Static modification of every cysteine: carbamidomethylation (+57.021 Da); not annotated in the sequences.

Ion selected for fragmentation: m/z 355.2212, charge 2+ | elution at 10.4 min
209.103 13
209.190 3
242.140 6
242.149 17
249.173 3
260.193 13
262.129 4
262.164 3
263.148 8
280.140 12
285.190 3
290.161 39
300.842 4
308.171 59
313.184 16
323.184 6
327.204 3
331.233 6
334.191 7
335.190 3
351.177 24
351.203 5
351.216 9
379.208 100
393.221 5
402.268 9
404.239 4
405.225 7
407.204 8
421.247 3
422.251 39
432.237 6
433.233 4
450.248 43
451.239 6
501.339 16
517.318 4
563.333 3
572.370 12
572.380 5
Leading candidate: HAVAALK (very high)
Calculated monoisotopic mass: 708.4283 Da | Precursor mass error: -0.6 ppm | Cleavages seen: 6 of 6 | Observed mass: 708.428 Da
Fragment matches: 209.103 = b2; 242.149 = internal AVA; 260.193 = y2; 290.161 = b3-H2O; 308.171 = b3; 313.184 = internal AVAA; 331.233 = y3; 351.216 = a4; 379.208 = b4; 402.268 = y4; 422.251 = a5; 432.237 = b5-H2O; 450.248 = b5; 501.339 = y5; 563.333 = b6; 572.380 = y6

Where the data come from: Organism: Caulobacter vibrioides NA1000. Digestion was done with trypsin. Analysis was carried out on timsTOF Pro.